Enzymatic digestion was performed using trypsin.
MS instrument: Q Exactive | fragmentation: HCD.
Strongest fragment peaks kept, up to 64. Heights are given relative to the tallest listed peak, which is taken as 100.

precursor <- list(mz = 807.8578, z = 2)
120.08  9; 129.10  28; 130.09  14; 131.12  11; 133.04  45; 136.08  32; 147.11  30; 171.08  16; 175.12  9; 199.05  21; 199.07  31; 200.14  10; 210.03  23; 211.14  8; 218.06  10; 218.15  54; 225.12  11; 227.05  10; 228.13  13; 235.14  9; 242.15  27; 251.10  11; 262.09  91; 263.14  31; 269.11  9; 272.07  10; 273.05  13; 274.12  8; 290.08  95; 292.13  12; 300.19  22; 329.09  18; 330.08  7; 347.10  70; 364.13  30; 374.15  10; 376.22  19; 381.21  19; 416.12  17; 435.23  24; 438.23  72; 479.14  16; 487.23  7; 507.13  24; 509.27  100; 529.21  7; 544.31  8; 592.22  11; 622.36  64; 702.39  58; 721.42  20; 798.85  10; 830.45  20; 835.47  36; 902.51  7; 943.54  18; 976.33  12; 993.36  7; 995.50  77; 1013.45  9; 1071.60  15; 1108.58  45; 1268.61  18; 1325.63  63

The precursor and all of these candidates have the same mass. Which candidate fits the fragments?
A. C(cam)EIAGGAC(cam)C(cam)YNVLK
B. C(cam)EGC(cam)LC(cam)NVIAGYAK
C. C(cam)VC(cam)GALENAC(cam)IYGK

Pick B, C(cam)EGC(cam)LC(cam)NVIAGYAK.

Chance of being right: 99%
Explained peaks: 509.27 is y5, 290.08 is b2, 262.09 is a2, 995.50 is y9, 438.23 is y4, 347.10 is b3, 622.36 is y6, 1325.63 is y12, 218.15 is y2, 1108.58 is y10, 133.04 is a1, 835.47 is y8, 136.08 is imm(Y), 147.11 is y1, 129.10 is y1-H2O, 242.15 is int(IAG), 507.13 is b4, 721.42 is y7, 381.21 is y3, 1268.61 is y11, 329.09 is b3-H2O, 479.14 is a4, 130.09 is y1-NH3, 976.33 is b8-NH3, 292.13 is int(AGY), 218.06 is int(GC(cam)), 200.14 is y2-H2O, 798.85 is precursor-H2O^2, 374.15 is int(C(cam)NV), 272.07 is b2-H2O, 274.12 is int(C(cam)L), 993.36 is b8, 487.23 is int(LC(cam)NV)